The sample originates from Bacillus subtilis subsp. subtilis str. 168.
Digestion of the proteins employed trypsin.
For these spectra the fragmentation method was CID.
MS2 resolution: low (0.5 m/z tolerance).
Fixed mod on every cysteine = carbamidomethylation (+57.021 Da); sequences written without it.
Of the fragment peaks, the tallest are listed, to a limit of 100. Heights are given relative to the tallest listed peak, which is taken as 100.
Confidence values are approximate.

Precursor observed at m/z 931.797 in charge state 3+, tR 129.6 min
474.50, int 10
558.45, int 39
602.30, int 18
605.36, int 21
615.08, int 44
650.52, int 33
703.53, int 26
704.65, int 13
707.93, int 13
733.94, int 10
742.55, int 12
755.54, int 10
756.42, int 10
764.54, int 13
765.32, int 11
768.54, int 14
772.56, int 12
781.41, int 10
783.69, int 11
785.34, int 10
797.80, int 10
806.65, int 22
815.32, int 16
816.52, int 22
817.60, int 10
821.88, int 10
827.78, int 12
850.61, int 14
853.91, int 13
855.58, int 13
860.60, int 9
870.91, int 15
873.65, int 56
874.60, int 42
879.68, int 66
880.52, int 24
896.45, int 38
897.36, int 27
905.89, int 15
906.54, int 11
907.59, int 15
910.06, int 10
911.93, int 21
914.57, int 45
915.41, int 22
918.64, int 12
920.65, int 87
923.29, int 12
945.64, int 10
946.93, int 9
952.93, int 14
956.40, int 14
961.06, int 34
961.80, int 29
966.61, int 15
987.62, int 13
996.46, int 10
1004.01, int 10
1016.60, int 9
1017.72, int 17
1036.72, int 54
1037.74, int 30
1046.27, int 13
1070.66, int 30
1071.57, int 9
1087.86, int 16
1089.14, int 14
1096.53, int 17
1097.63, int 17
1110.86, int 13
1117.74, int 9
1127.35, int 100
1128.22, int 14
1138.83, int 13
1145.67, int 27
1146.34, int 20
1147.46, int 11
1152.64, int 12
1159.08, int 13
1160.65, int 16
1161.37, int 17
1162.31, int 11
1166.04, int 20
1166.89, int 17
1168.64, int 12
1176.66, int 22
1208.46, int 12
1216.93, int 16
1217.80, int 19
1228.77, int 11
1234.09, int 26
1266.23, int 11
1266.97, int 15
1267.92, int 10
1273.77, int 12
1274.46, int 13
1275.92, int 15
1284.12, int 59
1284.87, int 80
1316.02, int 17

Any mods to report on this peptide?
No, none.

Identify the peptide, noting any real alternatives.
ARDFDHMLEIANNTEYGLTGALLTK
Reliability: almost certain

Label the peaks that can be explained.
{"y4": 474.50, "b9^2+": 558.45, "b5": 605.36, "b10^2+": 615.08, "b11^2+": 650.52, "y7": 703.53, "y7 M+1": 704.65, "b13^2+": 764.54, "y15^2+": 783.69, "y8": 816.52, "y8 M+1": 817.60, "y9": 873.65, "b15^2+": 879.68, "b16^2+ or y18^2+": 961.06, "y10": 1036.72, "y10 M+1": 1037.74, "b18^2+": 1046.27, "y21^2+": 1152.64, "b21^2+": 1160.65, "b10": 1228.77, "b23^2+": 1273.77, "y23^2+": 1284.12}

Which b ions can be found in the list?
b5, b9, b10, b11, b13, b15, b18, b21 and b23.

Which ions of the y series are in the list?
y4, y7, y8, y9, y10, y15, y21 and y23.